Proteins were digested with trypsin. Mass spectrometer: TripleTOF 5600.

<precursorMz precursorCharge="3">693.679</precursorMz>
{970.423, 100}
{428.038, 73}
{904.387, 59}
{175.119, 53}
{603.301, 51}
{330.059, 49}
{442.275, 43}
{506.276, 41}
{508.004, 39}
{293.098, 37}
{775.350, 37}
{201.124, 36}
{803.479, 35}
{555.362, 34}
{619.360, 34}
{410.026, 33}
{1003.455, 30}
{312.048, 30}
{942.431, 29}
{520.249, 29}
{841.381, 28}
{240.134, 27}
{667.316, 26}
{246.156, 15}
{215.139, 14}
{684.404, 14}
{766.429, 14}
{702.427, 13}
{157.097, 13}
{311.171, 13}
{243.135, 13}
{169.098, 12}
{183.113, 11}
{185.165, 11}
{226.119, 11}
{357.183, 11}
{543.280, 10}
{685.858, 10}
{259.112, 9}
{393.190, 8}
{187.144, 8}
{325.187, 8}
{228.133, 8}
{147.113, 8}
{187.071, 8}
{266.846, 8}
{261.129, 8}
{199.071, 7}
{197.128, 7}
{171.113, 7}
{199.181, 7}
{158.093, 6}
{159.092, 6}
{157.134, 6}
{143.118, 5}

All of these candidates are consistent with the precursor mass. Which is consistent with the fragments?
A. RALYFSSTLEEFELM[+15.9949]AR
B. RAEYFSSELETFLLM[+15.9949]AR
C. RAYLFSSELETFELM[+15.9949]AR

Chosen: B (RAEYFSSELETFLLM[+15.9949]AR).

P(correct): 99%
Peak assignments:
  175.119 y1
  246.156 y2
  393.190 y3
  506.276 y4
  619.360 y5
  766.429 y6
  357.183 b3
  520.249 b4
  667.316 b5
  841.381 b7
  970.423 b8
  158.093 y1-NH3
  442.275 y4-CH4SO
  555.362 y5-CH4SO
  702.427 y6-CH4SO
  803.479 y7-CH4SO
  942.431 a8